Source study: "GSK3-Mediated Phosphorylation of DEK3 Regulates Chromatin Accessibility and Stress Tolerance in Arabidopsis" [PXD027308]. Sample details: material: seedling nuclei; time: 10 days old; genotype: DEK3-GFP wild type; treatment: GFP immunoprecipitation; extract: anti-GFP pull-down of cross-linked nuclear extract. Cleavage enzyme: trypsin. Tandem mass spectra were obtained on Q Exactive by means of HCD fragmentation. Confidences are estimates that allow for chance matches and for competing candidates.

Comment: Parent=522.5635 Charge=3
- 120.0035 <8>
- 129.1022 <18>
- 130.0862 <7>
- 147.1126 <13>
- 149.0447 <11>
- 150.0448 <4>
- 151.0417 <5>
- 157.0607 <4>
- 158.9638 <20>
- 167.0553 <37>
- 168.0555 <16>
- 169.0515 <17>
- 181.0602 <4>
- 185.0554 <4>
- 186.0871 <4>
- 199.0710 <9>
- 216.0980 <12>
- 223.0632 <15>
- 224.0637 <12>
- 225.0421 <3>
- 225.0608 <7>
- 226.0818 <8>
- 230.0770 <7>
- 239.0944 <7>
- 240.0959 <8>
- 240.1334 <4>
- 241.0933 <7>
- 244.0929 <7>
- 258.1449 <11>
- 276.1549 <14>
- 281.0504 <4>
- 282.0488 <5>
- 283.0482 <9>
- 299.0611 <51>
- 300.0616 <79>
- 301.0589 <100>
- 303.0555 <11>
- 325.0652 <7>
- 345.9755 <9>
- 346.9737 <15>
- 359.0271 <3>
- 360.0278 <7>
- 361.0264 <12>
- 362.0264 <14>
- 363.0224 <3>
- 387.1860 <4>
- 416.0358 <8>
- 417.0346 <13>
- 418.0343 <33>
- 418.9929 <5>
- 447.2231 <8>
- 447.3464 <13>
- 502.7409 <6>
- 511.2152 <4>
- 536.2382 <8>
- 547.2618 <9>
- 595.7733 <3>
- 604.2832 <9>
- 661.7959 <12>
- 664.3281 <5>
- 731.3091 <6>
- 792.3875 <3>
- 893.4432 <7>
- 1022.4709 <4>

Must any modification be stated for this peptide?
Nope.

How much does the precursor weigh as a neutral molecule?
1564.669 Da. Working: subtract the proton mass 1.00728 from the m/z, then multiply by 3.

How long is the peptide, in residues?
13 amino acid residues.

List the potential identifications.
NEDNAETQKMEEK, probability 99%

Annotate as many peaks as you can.
129.10 -> y1-H2O, 130.09 -> y1-NH3, 147.11 -> y1, 216.10 -> a2, 226.08 -> b2-H2O, 244.09 -> b2, 258.14 -> y2-H2O, 276.15 -> y2, 387.19 -> y3-H2O, 447.22 -> y7++, 502.74 -> y8-H2O++, 536.24 -> y4, 547.26 -> y9++, 595.77 -> y10-NH3++, 604.28 -> y10++, 661.80 -> y11++, 664.33 -> y5, 792.39 -> y6, 893.44 -> y7, 1022.47 -> y8